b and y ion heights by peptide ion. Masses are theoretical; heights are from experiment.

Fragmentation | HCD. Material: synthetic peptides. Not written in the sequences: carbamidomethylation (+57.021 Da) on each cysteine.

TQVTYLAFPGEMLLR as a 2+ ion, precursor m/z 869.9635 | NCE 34
175.119	100	y1
230.114	66	b2
288.203	16	y2
329.182	26	b3
408.226	9	y7++
815.444	34	y7
962.513	18	y8
1033.550	23	y9
1146.634	13	y10

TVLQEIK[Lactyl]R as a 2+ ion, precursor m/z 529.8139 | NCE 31
175.119	31	y1
201.123	85	b2
314.207	11	b3
373.214	6	y5++
375.235	13	y2
429.756	11	y6++
442.266	2	b4
488.319	21	y3
571.309	1	b5
617.362	59	y4
684.393	1	b6
745.420	64	y5
858.504	100	y6
957.573	1	y7

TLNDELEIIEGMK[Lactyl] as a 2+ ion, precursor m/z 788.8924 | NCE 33
215.139	71	b2
329.182	13	b3
444.209	18	b4
573.251	6	b5
891.449	100	y7
1004.533	85	y8
1133.576	38	y9
1248.603	48	y10
1362.646	95	y11

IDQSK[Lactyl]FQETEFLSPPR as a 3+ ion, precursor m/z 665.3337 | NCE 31
175.119	34	y1
228.632	3	y4++
229.118	16	b2
272.172	28	y2
322.666	1	b5++
357.177	12	b3
369.224	53	y3
456.257	100	y4
524.751	2	b8++
569.341	41	y5
575.275	1	b9++
639.796	4	b10++
713.330	4	b11++
716.409	56	y6
791.393	7	b6
813.388	1	b13++
819.412	2	y13++
845.452	30	y7
883.441	3	y14++
919.452	23	b7
946.499	15	y8
1048.495	5	b8
1075.542	13	y9
1149.542	1	b9
1278.585	5	b10
1425.653	1	b11

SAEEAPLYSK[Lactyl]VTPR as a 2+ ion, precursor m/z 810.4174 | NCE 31
159.076	31	b2
175.119	20	y1
272.172	11	y2
288.119	15	b3
373.219	13	y3
417.162	9	b4
461.753	1	y7++
472.288	4	y4
488.199	5	b5
518.295	2	y8++
566.822	7	y9++
602.340	3	y10++
624.311	1	b11++
672.404	7	y5
698.336	14	b7
759.436	11	y6
922.499	100	y7
1035.583	3	y8
1132.636	73	y9
1203.673	17	y10
1247.615	2	b11
1332.716	4	y11

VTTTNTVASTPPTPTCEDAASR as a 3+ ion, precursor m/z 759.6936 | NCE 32
175.119	23	y1
201.123	35	b2
302.171	3	b3
333.188	6	y3
403.219	2	b4
404.225	18	y4
404.666	2	y7++
455.190	1	y8++
503.717	24	y9++
517.262	3	b5
519.252	12	y5
602.767	6	y11++
618.309	10	b6
648.295	4	y6
651.293	100	y12++
717.378	1	b7
780.852	4	y15++
788.415	1	b8
808.325	6	y7
875.447	1	b9
880.910	2	y17++
909.373	8	y8
976.495	1	b10
988.455	3	y19++
1006.426	42	y9
1089.503	1	y21++
1107.474	5	y10
1204.526	12	y11
1301.579	7	y12
1629.779	1	b16

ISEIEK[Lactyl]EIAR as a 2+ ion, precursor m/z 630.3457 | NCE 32
175.119	94	y1
201.123	100	b2
246.156	31	y2
330.166	62	b3
359.240	29	y3
409.224	6	y6++
443.250	13	b4
465.766	8	y7++
488.283	57	y4
530.288	1	y8++
572.293	3	b5
688.399	52	y5
772.409	1	b6
817.441	80	y6
930.525	52	y7
1059.568	33	y8
1085.573	2	b9
1146.600	50	y9

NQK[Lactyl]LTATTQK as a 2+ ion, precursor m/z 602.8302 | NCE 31
147.113	58	y1
243.109	66	b2
275.171	29	y2
329.182	10	b5++
376.219	25	y3
415.224	45	b7++
443.225	85	b3
477.267	26	y4
481.779	1	y8++
545.809	7	y9++
548.304	34	y5
556.309	4	b4
649.352	100	y6
728.394	1	b6
762.436	86	y7
962.552	65	y8
1090.610	2	y9

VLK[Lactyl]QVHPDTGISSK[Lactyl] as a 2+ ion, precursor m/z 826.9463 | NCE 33
110.071	8	H immonium
213.160	14	b2
393.198	8	y3
413.276	52	b3
541.334	24	b4
640.403	12	b5
664.351	28	y6
720.870	22	y12++
777.462	28	b6
779.378	14	y7
876.431	100	y8
1013.490	37	y9
1112.558	15	y10
1147.611	11	b10
1240.617	16	y11
1260.695	13	b11
1440.733	14	y12